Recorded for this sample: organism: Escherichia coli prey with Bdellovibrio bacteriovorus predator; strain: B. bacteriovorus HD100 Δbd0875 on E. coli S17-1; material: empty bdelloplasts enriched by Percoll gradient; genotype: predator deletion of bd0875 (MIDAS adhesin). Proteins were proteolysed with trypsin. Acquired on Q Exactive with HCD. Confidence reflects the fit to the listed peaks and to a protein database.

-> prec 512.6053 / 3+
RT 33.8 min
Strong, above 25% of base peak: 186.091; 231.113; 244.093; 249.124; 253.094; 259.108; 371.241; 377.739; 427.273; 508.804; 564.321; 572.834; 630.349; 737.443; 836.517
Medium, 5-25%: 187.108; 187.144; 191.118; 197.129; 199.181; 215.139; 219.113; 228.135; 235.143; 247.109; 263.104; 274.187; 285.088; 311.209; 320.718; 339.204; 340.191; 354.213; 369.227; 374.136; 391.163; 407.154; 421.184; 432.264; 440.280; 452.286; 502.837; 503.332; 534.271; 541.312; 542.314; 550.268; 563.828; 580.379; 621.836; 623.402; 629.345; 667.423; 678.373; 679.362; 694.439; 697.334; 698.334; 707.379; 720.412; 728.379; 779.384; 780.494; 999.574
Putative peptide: EFDQYVNLRPVR
Certainty: 99%
Lower-ranked matches: none
Mods: none
Molecular formula: C69H106N20O20
Precursor mass error: +3.2 ppm
Matched intensity: 57%
Residues the ladder does not order: E1-F2, L8-R9, V11-R12
Matched peaks: {"y2 +VR": 274.187, "y3 +P": 371.241, "y5^2 +LR": 320.718, "y6^2 +N": 377.739, "y7^2 +V": 427.273, "y8^2 +Y": 508.804, "y9^2 +Q": 572.834, "y10^2 +D": 630.349, "y3-17": 354.213, "y5-17": 623.402, "y6-17": 737.443, "y6-17^2": 369.227, "y7-17": 836.517, "y8-17": 999.574, "y9-17^2": 564.321, "y10-17^2": 621.836, "b2-18": 259.108, "b3-18": 374.136, "a2": 249.124, "int. PV": 197.129, "int. NL": 228.135, "int. DQ": 244.093, "int. FD": 263.104, "int. FDQ": 391.163, "int. DQY": 407.154}